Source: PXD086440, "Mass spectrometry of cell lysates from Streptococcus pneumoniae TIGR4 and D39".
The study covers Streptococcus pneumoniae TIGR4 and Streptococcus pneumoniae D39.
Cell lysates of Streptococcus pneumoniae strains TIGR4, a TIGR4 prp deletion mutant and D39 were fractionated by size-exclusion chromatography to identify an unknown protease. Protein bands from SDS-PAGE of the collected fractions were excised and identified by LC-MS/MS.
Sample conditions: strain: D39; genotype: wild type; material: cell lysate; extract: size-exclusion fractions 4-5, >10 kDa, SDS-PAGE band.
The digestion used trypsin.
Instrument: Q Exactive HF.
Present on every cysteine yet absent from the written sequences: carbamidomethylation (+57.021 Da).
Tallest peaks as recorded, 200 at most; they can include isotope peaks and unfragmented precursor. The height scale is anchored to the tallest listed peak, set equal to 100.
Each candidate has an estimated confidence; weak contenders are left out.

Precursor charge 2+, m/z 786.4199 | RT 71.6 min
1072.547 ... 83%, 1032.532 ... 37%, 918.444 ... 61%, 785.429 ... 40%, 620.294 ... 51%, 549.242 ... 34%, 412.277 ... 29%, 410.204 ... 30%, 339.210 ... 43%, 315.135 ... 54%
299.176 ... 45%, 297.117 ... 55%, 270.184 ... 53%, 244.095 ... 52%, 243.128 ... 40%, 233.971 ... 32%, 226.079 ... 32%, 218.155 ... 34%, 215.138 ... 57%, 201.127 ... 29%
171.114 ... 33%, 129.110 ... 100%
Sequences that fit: {"ENALLLNAIASEDAK": 0.90}
PTMs: none
Formula: C67H114N18O25
Error: +3.2 ppm
Share of listed intensity explained: 47%
Bond coverage: 6 of 14
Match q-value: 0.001
From protein: Glutamyl-tRNA(Gln) amidotransferase subunit A (gatA, Q04M41)
Taxon: Streptococcus pneumoniae
Precursor neutral mass: 1570.825 Da
Fragment ions:
218.155 y2
549.242 y5
620.294 y6
918.444 y9
244.095 b2
315.135 b3
201.127 y2-NH3
226.079 b2-H2O
297.117 b3-H2O
410.204 b4-H2O
299.176 internal NAL